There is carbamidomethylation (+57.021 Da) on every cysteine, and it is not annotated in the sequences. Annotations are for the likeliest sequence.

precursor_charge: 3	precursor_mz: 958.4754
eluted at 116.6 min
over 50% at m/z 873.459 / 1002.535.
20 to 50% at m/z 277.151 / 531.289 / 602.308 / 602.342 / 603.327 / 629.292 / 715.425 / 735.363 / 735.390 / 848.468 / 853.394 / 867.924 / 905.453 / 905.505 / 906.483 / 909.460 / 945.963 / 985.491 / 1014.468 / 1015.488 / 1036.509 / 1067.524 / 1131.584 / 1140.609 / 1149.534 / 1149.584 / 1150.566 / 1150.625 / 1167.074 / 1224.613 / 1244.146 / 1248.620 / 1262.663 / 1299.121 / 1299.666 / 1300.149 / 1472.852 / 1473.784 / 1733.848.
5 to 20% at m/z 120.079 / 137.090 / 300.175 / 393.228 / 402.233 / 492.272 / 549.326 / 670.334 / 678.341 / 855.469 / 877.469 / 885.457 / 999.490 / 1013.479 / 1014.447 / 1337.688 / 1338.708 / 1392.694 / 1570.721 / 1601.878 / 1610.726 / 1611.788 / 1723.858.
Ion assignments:
120.079 → imm F
277.151 → b2
393.228 → y3
735.390 → y7
848.468 → y8
853.394 → b7-H2O
1013.479 → b17 2+
1036.509 → y10
1067.524 → y19 2+
1140.609 → b9
1150.566 → y11
1167.074 → y21 2+
1248.620 → y22 2+
1299.121 → y23 2+
1392.694 → y13
1610.726 → b13
1723.858 → b14
1733.848 → y16
Leading candidate: IYTYAQMLRPEDELNMGIGEGVAFR
Match probability: 90%
Next best: none found
Modifications: none
Calculated mass: 2872.3888 Da
Matched intensity: 28%
Cleavages seen: 12 of 24
Protein: Otoferlin (D915_003628, A0A4E0S279)
Location: 510-534
Organism: Fasciola hepatica
Residues whose order the peaks leave open: I1-Y2, A5-Q6, M7-R9, P10-D12, M16-G17, G19-V22, A23-R25

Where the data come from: Sample source (organism): Fasciola hepatica. The sample: material: extracellular vesicles from excretory-secretory products; time: adult stage, 5 h culture; extract: gravity flow dialysis isolation. Protein digestion was performed with trypsin.